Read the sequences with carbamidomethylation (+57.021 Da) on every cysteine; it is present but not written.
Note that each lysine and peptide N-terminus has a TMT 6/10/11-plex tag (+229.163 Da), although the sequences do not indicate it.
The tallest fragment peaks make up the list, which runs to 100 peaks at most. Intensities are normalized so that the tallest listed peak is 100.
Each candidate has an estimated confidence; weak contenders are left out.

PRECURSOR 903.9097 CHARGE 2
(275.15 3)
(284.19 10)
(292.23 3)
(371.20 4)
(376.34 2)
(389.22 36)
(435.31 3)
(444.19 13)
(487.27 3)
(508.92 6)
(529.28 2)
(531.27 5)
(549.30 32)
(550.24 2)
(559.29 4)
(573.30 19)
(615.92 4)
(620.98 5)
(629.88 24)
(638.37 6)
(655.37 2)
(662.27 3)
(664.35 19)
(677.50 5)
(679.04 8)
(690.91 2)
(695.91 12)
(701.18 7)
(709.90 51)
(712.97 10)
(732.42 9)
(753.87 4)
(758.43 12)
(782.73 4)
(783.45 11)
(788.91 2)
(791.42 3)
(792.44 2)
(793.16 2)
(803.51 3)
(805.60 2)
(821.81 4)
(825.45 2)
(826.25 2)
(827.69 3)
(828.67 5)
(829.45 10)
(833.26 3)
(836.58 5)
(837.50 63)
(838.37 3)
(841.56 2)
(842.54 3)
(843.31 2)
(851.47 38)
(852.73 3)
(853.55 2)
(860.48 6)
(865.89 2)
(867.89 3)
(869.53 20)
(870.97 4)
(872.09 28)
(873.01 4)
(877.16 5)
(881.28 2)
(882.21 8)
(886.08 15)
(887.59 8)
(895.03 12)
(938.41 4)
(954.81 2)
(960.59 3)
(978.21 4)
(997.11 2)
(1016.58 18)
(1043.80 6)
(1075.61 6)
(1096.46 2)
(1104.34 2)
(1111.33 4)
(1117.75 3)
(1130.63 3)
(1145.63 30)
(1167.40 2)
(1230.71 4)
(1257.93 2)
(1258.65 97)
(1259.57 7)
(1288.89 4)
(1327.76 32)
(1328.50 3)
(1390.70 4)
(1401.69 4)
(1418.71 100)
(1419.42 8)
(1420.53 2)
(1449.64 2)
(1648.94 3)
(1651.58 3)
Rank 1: QENMHFEICPWS
Probability: 99%
Alternatives: none close
Modifications: only the fixed ones; Calculated monoisotopic mass: 1805.8068 Da; Mass error: -1.1 ppm; From protein: Adenosine deaminase (ADA, P00813); Location: 254-265; Neutral mass: 1805.805 Da; Stretches of unproven order: N3-M4, W11-S12
Assigned peaks: 292.23 (y2); 371.20 (y3-H2O); 389.22 (y3); 487.27 (b2); 531.27 (y4-H2O); 549.30 (y4); 550.24 (y4 13C); 573.30 (a3 or b7++); 629.88 (b8++); 662.27 (y5); 709.90 (b9++); 732.42 (b4); 758.43 (b10++); 791.42 (y6); 841.56 (a5); 851.47 (b5-H2O or b11++); 869.53 (b5); 895.03 (prec-H2O++); 938.41 (y7); 1016.58 (b6); 1075.61 (y8); 1145.63 (b7); 1230.71 (a8); 1258.65 (b8); 1259.57 (b8 13C); 1390.70 (a9); 1401.69 (b9-NH3); 1418.71 (b9); 1449.64 (y11)

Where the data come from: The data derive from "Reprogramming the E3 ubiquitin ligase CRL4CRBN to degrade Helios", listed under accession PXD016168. The biological material was derived from Homo sapiens. Experimental condition: run type: fraction series; strain: Jurkat; material: cells; health: T-cell acute lymphoblastic leukemia cell line; time: 4 hours; tmt channels: vehicle (DMSO) x3, ALV1 1 µM, ALV2 1 µM; fraction: 14. Proteins were digested with trypsin. Fragment spectra were generated by CID and measured on Orbitrap Fusion Lumos. Fragment tolerance: 0.5 m/z.